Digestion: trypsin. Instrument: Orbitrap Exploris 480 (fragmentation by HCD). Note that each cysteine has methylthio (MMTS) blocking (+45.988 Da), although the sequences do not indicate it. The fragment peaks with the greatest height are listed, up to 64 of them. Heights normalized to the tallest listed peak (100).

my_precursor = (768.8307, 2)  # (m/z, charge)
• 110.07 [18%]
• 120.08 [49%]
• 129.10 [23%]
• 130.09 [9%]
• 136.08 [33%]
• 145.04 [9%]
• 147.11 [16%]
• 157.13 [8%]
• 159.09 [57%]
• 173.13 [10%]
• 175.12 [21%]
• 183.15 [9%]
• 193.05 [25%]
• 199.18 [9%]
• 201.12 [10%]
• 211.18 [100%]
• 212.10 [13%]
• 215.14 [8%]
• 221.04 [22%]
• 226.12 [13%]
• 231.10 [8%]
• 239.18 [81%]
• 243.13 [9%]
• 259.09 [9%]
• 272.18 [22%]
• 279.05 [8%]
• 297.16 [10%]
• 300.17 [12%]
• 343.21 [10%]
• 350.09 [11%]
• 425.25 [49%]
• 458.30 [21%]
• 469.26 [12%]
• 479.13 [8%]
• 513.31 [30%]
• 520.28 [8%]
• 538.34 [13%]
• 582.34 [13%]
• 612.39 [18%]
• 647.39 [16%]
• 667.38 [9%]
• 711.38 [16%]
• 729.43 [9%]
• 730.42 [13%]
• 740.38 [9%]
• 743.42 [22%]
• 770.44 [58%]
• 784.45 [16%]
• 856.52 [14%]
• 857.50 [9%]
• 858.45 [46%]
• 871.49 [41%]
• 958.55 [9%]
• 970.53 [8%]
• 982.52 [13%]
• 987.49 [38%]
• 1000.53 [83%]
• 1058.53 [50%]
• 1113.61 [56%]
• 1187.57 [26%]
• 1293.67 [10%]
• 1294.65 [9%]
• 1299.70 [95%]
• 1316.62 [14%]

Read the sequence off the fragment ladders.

With a charge of 2+, the precursor at m/z 768.8307 amounts to 1535.647 Da as a neutral molecule.

For the y series, read from the C-terminus and start from water plus a proton (19.018):
y1 175.12: +156.10 = R
y3 469.26: +294.14 = a gap consistent with F + F
y4 582.34: +113.08 = L/I
y5 711.38: +129.04 = E
y6 858.45: +147.07 = F
y7 987.49: +129.04 = E
y8 1058.53: +71.04 = A
y9 1187.57: +129.04 = E
y10 1316.62: +129.05 = E
Delta (MH+ - last y): 220.03 = a gap that fits A + C(+45.99) (order open)

b series, N-terminal residue first, counted from a proton (1.007):
b2 221.04: +220.03 = a gap that fits A + C(+45.99) (order open)
b3 350.09: +129.05 = E
b4 479.13: +129.04 = E

These steps get as far as [220.03]EEAEFEL[294.14]R, leaving the gaps open. L is written for L/I.

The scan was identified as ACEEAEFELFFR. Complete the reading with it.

220.03 = AC[Methylthio] (calculated 220.034)
294.14 = FF (calculated 294.137)
Total: 1535.642 Da calculated, 1535.647 Da from the precursor.

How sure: 99%
Explained peaks: y(1)+ (175.12) | y(3)+ (469.26) | y(4)+ (582.34) | y(5)+ (711.38) | y(6)+ (858.45) | y(7)+ (987.49) | y(8)+ (1058.53) | y(9)+ (1187.57) | y(10)+ (1316.62) | b(2)+ (221.04) | b(3)+ (350.09) | b(4)+ (479.13) | a(2)+ (193.05) | F immonium (120.08)